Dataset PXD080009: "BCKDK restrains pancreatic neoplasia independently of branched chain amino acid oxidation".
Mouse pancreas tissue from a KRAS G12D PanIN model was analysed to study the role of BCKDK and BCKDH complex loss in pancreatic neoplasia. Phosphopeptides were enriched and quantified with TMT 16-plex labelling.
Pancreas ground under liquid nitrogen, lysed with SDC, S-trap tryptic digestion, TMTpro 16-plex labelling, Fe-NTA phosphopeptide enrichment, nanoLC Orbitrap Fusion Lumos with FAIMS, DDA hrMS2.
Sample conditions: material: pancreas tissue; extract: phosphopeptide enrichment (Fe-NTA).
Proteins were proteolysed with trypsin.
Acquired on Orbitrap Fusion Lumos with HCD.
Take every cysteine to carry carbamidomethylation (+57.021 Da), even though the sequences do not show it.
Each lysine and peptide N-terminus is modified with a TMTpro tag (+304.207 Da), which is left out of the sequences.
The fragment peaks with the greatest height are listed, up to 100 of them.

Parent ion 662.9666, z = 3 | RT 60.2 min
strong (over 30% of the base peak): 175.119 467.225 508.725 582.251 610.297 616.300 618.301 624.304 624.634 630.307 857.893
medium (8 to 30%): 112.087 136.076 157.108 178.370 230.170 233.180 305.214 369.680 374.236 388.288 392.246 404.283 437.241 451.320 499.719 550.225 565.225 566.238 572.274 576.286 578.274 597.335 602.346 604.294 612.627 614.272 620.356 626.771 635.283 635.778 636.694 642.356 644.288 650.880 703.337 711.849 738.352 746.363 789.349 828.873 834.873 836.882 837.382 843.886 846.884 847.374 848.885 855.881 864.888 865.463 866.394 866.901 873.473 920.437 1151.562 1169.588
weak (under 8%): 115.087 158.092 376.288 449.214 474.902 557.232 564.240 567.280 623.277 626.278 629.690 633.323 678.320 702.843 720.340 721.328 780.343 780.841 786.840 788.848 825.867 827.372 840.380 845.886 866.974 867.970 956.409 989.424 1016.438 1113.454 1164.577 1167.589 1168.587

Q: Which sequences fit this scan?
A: S(ph)IDRDYDRDYER
Match probability: 0.99

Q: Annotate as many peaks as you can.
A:
112.087	Imm-R-17
136.076	Imm-Y
157.108	y1-18
158.092	y1-17
175.119	y1
305.214	intact tag
369.680	y5(2+)
437.241	b5-98(2+)
449.214	y3-18
467.225	y3
499.719	y7-18(2+)
508.725	y7(2+)
550.225	DRDY internal
557.232	y8-18(2+)
564.240	y4-18
565.225	y4-17
566.238	y8(2+)
567.280	b2-18
576.286	b7-98(2+)
582.251	y4
602.346	b3-98
630.307	precursor-98(3+)
635.283	y9-18(2+)
635.778	y9-17(2+)
644.288	y9(2+)
711.849	b9-98(2+)
720.340	y5-18
721.328	y5-17
738.352	y5
873.473	b5-98
1016.438	y7
1113.454	y8-18
1151.562	b7-98